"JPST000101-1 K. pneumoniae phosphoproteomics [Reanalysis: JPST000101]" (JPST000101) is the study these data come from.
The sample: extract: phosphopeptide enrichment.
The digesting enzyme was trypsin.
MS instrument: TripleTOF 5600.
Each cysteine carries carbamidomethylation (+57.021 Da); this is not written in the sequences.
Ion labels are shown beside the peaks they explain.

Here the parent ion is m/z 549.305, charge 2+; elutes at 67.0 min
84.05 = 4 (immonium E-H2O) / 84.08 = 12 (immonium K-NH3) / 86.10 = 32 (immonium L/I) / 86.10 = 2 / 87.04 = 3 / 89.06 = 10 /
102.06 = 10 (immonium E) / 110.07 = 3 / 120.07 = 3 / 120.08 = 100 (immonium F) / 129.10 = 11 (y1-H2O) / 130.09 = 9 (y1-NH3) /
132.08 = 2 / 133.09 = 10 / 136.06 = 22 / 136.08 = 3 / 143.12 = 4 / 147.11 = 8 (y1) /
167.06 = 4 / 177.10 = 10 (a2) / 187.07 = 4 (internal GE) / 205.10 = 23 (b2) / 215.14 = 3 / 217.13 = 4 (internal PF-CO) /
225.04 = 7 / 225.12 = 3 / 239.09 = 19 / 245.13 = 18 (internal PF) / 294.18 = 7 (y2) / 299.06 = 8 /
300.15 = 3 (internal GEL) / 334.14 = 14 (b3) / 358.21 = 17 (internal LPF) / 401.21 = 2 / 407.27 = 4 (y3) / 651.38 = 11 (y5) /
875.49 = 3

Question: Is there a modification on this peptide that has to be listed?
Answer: Negative.

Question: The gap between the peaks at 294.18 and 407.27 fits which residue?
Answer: That is a gap of 113.09, so it matches leucine or isoleucine (L/I) (residue mass 113.08).

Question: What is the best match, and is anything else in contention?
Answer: FGELPFLFK
Confidence: 99%

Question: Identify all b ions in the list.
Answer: b2 and b3.

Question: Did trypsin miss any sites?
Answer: No, none.

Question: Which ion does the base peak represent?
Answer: It is immonium F at m/z 120.08: the immonium ion of phenylalanine.

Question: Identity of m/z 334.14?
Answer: m/z 334.14 is identified as b3, representing the first 3 residues (FGE), charge 1+.